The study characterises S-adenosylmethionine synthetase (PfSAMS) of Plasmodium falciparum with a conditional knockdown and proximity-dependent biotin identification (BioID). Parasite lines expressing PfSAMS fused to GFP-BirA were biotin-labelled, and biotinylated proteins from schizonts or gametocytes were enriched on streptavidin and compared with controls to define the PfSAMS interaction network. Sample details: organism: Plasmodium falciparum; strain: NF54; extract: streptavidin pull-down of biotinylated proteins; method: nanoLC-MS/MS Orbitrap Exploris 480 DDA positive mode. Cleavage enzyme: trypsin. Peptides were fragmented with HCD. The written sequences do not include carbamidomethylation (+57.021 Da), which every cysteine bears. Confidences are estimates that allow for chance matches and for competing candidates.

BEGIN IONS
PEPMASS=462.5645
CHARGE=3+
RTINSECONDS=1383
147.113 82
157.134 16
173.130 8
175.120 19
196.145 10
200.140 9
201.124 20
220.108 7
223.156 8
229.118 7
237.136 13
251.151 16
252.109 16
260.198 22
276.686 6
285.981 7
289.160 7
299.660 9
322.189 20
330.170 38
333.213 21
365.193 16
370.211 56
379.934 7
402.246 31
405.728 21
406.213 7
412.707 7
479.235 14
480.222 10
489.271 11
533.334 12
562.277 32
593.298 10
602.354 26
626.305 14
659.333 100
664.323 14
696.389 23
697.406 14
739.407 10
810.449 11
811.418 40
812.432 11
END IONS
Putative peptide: NIHNFTPCLNR (prob. 99%)
PTMs: only the fixed ones
Elemental formula: C59H92N20O17S
Calculated monoisotopic mass: 1384.6670 Da
Precursor error: +3.4 ppm
Explained intensity: 33%
Bond coverage: 8 of 10
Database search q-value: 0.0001
Order taken from the database: N1-H3
Interpreted peaks: 659.33 (y5), 330.17 (y5++), 562.28 (y4), 402.25 (y3), 175.12 (y1), 365.19 (b3), 626.31 (b5), 479.24 (b4), 200.14 (a2), 289.16 (y2), 412.71 (b7++)